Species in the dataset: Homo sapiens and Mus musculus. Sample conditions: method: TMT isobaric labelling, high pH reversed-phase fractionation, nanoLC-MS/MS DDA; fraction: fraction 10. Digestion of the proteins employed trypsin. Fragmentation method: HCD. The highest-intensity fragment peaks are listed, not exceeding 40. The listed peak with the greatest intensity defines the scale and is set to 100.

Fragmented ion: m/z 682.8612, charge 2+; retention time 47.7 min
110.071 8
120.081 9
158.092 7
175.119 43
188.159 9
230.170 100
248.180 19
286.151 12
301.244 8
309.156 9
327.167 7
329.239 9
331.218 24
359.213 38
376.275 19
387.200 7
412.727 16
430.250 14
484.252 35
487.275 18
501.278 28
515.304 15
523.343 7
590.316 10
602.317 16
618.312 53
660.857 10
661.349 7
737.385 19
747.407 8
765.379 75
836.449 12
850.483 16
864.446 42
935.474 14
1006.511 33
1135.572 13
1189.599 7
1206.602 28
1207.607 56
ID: (tmt)-EAGMFVPTQR 0.99
Monoisotopic mass: 1363.7121 Da
Error: -3.1 ppm
Cleavages seen: 7 of 9
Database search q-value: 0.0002
Measured neutral mass: 1363.708 Da
Order not shown by the fragments: P7-Q9
Peak annotations: 175.119 is y1 +R, 501.278 is y4 +PTQ, 747.407 is y6 +FV, 935.474 is y8 +GM, 1006.511 is y9 +A, 359.213 is b1 +(tmt)-E, 430.250 is b2 +A, 487.275 is b3 +G, 618.312 is b4 +M, 765.379 is b5 +F, 864.446 is b6 +V, 158.092 is y1-17, 286.151 is y2-17, 387.200 is y3-17, 484.252 is y4-17, 331.218 is a1, 590.316 is a4, 737.385 is a5, 836.449 is a6, 309.156 is PTQ-18 internal, 327.167 is PTQ internal, 120.081 is imm(F), 230.170 is whole tag